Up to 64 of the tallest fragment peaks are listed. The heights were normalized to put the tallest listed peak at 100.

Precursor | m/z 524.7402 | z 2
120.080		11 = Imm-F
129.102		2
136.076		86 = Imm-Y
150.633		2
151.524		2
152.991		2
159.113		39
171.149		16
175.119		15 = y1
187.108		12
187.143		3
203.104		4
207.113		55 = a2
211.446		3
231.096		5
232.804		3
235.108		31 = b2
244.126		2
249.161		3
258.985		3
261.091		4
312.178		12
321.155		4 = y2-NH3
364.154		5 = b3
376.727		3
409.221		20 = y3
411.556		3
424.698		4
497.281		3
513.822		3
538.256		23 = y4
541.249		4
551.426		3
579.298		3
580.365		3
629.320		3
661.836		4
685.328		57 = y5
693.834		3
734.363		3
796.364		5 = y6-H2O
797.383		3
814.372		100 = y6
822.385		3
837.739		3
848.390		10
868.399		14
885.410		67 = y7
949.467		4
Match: YAEFEAYR, probability 99%
Modified residues: none; Chemical formula: C49H65N11O15; Precursor mass error: -0.3 ppm; Bonds covered: 6 of 7; Order not fixed by the main ion series: A6-Y7

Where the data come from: Species listed for the study: Spodoptera frugiperda and Trichoplusia ni. Recorded for this sample: strain: High Five; material: cells; extract: tryptic peptides, high pH reversed-phase prefractionated; method: MaxQuant Andromeda peak list, HCD FTMS. The peptides come from proteins digested with trypsin. Fragment peaks have been charge-reduced to 1+ wherever their charge could be determined.